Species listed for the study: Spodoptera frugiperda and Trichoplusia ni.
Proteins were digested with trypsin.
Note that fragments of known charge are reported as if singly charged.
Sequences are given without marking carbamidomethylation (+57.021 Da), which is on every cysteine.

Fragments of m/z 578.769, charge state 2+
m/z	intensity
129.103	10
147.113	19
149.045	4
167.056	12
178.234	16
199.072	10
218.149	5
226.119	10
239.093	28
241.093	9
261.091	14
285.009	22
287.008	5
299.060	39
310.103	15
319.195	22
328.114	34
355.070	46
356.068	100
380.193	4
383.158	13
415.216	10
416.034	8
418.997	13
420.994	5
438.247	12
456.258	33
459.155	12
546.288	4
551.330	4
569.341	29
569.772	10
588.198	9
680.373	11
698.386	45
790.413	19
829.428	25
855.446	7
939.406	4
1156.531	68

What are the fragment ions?
y1: 147.11
y2: 218.15
y3: 319.20
y4: 456.26
y5: 569.34
y6: 698.39
y7: 829.43
y7²⁺: 415.22
b2: 199.07
b3: 328.11
b4: 459.16
b5: 588.20
y1-H2O: 129.10
y4-H2O: 438.25
y5-H2O: 551.33
y6-H2O: 680.37
b3-H2O: 310.10
precursor-H2O²⁺: 569.77
precursor: 1156.53
internal EM: 261.09
internal EIH: 380.19

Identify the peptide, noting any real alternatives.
{"(pyro)-QSEMEIHTAK": "99%"}

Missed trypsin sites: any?
It has none.

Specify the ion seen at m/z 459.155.
The ion b4 gives the peak at m/z 459.155; it corresponds to the first 4 residues (QSEM), charge 1+.

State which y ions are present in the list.
y1, y2, y3, y4, y5, y6 and y7.

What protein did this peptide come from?
E3 ubiquitin-protein ligase (LOC113494377, A0A7E5VJM2, Trichoplusia ni), residues 309 to 318.